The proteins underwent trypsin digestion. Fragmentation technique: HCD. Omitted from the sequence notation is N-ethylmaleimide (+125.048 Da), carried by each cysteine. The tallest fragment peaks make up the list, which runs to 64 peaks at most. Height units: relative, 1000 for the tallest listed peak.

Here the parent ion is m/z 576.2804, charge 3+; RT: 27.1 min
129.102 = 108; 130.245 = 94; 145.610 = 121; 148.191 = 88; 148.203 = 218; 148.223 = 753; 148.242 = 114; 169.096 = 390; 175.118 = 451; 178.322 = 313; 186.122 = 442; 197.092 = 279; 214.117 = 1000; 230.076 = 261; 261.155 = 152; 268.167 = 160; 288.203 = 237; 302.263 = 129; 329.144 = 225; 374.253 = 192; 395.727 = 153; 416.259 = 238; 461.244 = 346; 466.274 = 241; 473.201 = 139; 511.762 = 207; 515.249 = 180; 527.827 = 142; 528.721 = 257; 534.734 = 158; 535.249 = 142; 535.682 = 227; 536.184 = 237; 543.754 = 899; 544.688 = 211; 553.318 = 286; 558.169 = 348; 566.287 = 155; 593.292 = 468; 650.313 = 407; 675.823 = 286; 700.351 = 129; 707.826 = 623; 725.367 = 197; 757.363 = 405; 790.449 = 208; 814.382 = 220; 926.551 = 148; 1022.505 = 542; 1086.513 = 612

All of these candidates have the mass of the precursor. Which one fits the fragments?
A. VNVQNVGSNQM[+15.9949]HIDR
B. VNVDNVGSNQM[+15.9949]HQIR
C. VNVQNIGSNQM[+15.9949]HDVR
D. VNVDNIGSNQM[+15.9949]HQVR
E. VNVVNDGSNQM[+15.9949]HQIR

Pick B, VNVDNVGSNQM[+15.9949]HQIR. In terms of matched b and y ions, the counts are 5 for A, 14 for B, 5 for C, 7 for D and 12 for E.

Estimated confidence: 98%
Peak assignments: 214.117 -> b2; 543.754 -> y9^2; 707.826 -> y12^2; 1086.513 -> y9; 1022.505 -> y9-64; 593.292 -> y10^2; 175.118 -> y1; 186.122 -> a2; 650.313 -> y11^2; 757.363 -> y13^2; 675.823 -> y12-64^2; 553.318 -> y4; 197.092 -> b2-17; 230.076 -> internal-DN; 416.259 -> y3; 288.203 -> y2; 329.144 -> internal-NVD; 814.382 -> y14^2; 511.762 -> y9-64^2; 515.249 -> y8^2; 535.249 -> y9-17^2; 700.351 -> y5